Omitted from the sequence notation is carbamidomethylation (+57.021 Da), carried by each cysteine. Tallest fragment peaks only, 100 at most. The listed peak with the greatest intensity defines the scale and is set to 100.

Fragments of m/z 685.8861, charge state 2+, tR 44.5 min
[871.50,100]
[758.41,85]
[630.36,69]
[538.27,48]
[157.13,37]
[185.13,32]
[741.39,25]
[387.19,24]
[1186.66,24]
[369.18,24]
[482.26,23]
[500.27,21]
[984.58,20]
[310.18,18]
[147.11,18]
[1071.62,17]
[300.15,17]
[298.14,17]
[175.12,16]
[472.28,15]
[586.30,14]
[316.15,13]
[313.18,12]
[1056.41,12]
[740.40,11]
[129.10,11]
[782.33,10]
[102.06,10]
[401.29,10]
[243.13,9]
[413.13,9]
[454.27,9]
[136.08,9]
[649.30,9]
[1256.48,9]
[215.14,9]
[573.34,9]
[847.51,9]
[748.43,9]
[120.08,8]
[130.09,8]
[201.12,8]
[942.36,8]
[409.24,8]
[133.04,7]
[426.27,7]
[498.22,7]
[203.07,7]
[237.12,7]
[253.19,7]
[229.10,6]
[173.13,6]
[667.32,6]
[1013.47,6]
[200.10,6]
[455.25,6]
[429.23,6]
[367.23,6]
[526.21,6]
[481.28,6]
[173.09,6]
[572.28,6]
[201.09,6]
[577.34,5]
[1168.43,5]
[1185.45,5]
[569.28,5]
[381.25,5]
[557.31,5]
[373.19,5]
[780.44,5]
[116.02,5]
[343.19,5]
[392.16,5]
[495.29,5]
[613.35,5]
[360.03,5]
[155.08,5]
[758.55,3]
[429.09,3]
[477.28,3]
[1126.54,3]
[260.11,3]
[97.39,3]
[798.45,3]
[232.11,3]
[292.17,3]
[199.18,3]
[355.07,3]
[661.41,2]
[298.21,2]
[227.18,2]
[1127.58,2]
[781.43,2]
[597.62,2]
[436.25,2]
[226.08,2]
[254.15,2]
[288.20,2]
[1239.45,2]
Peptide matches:
1. ALDSLIQGGDLLR (confidence 99%)
Mods: none
Mass error: +0.8 ppm
Explained intensity: 54%
Cleavages seen: 9 of 12
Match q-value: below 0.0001
Taxon: Nezara viridula
Residues the ladder does not order: A1-L2, G8-D10
Peak annotations: 871.50 (y8) | 758.41 (y7) | 630.36 (y6) | 157.13 (a2) | 185.13 (b2) | 741.39 (y7-17) | 387.19 (b4) | 369.18 (b4-18) | 482.26 (b5-18) | 500.27 (b5) | 984.58 (y9) | 1071.62 (y10) | 300.15 (b3) | 298.14 (int(LDS-18)) | 175.12 (y1) | 472.28 (a5) | 316.15 (int(LDS)) | 740.40 (y7-18) | 401.29 (y3) | 201.12 (int(SL)) | 203.07 (int(DS)) | 173.13 (int(SL-28)) | 429.23 (int(LDSL)) | 613.35 (b6) | 199.18 (int(LI-28)) | 227.18 (int(LI)) | 436.25 (y8^2) | 288.20 (y2)
Likely interfering peptide: QALLCVLAENCDEPMYK [z=3] - 147.11 (y1) | 200.10 (b2) | 310.18 (y2) | 313.18 (b3) | 426.27 (b4) | 538.27 (y4) | 586.30 (b5) | 782.33 (y6) | 798.45 (b7) | 942.36 (y7) | 1056.41 (y8) | 1185.45 (y9)

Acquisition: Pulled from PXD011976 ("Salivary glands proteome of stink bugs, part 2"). Sample: Nezara viridula. The sample: material: salivary glands; sex and stage: mature female; extract: soluble protein extract, trypsin digest. The protease used was trypsin. The peptides were measured on Q Exactive Plus.